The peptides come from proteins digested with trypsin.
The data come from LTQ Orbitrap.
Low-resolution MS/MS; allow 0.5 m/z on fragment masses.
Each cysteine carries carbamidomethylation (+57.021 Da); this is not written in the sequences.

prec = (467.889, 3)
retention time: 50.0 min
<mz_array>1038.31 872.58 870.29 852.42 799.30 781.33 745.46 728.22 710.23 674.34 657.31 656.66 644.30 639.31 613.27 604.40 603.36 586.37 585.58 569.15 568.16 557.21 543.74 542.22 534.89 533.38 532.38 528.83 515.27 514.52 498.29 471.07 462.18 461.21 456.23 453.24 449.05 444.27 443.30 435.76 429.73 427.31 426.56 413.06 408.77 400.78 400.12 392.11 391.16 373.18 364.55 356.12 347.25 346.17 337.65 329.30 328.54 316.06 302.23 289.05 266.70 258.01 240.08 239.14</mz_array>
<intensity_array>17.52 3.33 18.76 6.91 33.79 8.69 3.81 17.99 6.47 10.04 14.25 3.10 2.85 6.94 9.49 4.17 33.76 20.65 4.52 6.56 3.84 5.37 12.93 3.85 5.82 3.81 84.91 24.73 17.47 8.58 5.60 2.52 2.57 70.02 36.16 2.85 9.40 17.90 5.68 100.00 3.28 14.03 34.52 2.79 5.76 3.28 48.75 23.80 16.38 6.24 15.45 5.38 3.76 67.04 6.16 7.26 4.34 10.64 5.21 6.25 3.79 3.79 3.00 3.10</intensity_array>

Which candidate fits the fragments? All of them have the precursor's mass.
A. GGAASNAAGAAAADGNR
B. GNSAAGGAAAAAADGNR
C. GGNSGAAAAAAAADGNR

C; GGNSGAAAAAAAADGNR.

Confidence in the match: 99%
Fragment matches:
mz,ion
289.05,y2
316.06,b4
346.17,y3
391.16,b11-H2O++
400.12,b11++
408.77,y9++
435.76,b12++
443.30,y4-H2O
444.27,b6 or y10++
461.21,y4
462.18,y4 13C
498.29,b7-NH3
515.27,b7 or y12++
528.83,b14++
532.38,y5
533.38,y5 13C
543.74,y13++
586.37,b8
603.36,y6
604.40,y6 13C
639.31,b9-H2O
644.30,y15++
657.31,b9
674.34,y7
728.22,b10
745.46,y8
781.33,b11-H2O
799.30,b11
852.42,b12-H2O
870.29,b12